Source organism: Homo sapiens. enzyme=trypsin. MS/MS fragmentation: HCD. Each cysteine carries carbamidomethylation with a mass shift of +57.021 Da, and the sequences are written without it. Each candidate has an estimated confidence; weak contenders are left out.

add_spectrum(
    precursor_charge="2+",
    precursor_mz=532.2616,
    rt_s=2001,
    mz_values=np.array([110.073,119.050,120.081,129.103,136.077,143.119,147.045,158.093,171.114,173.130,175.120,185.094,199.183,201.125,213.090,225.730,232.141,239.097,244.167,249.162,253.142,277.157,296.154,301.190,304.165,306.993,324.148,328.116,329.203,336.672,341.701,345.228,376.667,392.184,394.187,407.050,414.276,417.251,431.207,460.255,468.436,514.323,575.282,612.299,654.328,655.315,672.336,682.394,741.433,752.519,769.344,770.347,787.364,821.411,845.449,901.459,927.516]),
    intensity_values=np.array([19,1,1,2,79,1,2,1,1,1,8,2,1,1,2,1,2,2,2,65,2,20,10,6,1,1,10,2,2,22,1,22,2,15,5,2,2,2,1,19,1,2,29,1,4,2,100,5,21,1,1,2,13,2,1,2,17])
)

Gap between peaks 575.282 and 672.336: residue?
The gap amounts to 97.054; the matching residue is proline (P) at residue mass 97.053.

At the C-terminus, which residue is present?
Arginine (R)

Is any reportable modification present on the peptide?
Yes. To report: deamidation on N5.

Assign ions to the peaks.
175.12: y1 +R
232.14: y2 +G
345.23: y3 +L
460.26: y4 +D
575.28: y5 +N(deam)
672.34: y6 +P
336.67: y6^2
787.36: y7 +D
394.19: y7^2
277.16: b2 +YL
392.18: b3 +D
158.09: y1-NH3
654.33: y6-H2O
655.32: y6-NH3
249.16: a2
143.12: internal LG-CO
171.11: internal LG
185.09: internal DP-CO
213.09: internal DP
328.12: internal DPN(deam)
136.08: imm Y

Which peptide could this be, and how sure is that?
YLDPN(deam)DLGR
Assignment confidence: 99%
Alternatives: none found

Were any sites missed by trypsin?
Zero.

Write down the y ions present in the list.
y1, y2, y3, y4, y5, y6 and y7.

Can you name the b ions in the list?
b2 and b3.

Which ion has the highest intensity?
m/z 672.336 is labelled y6, which refers to the last 6 residues (PNDLGR), charge 1+.